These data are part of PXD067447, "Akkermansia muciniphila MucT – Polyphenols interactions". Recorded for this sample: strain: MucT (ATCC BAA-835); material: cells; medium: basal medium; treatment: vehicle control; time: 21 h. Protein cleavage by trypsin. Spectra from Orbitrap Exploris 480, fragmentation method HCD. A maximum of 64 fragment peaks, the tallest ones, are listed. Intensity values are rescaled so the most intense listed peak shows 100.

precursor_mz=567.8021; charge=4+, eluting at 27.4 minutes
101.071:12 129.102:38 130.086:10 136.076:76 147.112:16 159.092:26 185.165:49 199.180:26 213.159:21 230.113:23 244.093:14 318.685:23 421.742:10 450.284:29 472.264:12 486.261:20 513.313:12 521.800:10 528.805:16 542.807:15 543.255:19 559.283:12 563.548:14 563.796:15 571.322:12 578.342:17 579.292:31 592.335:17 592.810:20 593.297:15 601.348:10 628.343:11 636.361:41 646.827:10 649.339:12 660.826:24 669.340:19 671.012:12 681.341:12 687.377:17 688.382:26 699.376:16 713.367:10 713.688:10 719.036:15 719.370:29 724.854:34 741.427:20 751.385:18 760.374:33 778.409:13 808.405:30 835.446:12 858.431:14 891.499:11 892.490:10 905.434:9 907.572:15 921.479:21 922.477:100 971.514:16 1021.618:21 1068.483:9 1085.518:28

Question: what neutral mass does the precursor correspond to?
First m/z − 1.00728, then × 4: 2267.179 Da.

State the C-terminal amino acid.
Lysine (K)

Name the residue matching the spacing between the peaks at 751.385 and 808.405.
Observed 57.020, residue mass 57.021, matched to glycine (G).

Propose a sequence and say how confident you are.
ILDRDKTEIVYNGDWFRK
Reliability: 0.99
Competing matches: nothing close

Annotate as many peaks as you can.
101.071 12 ?
129.102 38 y1-H2O
130.086 10 y1-NH3
136.076 76 Imm-Y
147.112 16 y1
159.092 26 Imm-W
185.165 49 ?
199.180 26 a2
213.159 21 ?
230.113 23 ?
244.093 14 ?
318.685 23 y4++
421.742 10 b7++
450.284 29 y3
472.264 12 ?
486.261 20 b8++
513.313 12 ?
521.800 10 ?
528.805 16 ?
542.807 15 b9++
543.255 19 y8++
559.283 12 ?
563.548 14 parent-NH3++++
563.796 15 parent-NH3++++ M+1
571.322 12 ?
578.342 17 ?
579.292 31 ?
592.335 17 b10++
592.810 20 ?
593.297 15 ?
601.348 10 ?
628.343 11 ?
636.361 41 y4
646.827 10 ?
649.339 12 y10++
660.826 24 ?
669.340 19 ?
671.012 12 ?
681.341 12 y16+++
687.377 17 ?
688.382 26 ?
699.376 16 ?
713.367 10 ?
713.688 10 ?
719.036 15 y17+++
719.370 29 y17+++ M+1
724.854 34 ?
741.427 20 b6
751.385 18 y5
760.374 33 ?
778.409 13 ?
808.405 30 y6
835.446 12 ?
858.431 14 ?
891.499 11 ?
892.490 10 ?
905.434 9 y7-NH3
907.572 15 ?
921.479 21 ?
922.477 100 ?
971.514 16 b8
1021.618 21 ?
1068.483 9 y8-NH3
1085.518 28 y8